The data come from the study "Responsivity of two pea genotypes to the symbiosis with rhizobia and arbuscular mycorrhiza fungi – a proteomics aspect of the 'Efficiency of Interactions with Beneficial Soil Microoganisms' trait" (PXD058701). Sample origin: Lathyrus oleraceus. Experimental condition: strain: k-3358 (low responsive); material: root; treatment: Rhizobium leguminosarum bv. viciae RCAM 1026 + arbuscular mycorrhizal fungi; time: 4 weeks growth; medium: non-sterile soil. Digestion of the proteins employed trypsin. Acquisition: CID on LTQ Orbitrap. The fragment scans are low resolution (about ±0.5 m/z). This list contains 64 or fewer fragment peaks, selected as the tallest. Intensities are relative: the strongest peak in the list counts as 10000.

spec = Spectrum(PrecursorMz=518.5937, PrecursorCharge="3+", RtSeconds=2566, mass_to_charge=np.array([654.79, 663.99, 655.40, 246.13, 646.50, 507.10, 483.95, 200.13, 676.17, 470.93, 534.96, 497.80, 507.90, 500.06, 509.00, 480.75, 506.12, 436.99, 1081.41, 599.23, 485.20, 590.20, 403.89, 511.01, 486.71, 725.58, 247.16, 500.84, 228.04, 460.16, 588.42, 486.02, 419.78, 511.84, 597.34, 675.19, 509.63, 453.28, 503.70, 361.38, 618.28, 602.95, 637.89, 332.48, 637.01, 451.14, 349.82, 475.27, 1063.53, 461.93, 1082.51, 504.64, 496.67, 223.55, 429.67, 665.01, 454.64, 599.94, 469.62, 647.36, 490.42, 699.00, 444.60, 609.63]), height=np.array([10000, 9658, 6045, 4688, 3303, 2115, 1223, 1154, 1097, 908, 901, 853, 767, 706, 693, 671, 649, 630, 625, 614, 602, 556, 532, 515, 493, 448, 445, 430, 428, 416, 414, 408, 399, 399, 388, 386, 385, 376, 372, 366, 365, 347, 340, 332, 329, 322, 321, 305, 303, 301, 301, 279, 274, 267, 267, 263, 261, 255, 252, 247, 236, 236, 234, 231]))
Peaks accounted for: 246.13 -> y2; 460.16 -> y4; 470.93 -> y8++; 534.96 -> y9++; 663.99 -> y11++; 228.04 -> b2; 419.78 -> b7++; 483.95 -> b8++; 654.79 -> b11++; 200.13 -> a2
Rank 1: NIEEKSHQQVDAR
ID confidence: 99%
Could also be: n/a
Modifications: none
Error: -0.1 ppm
Source protein: Sulfurtransferase (KIW84_010268, A0A9D4YKE6)
Residues: 254-266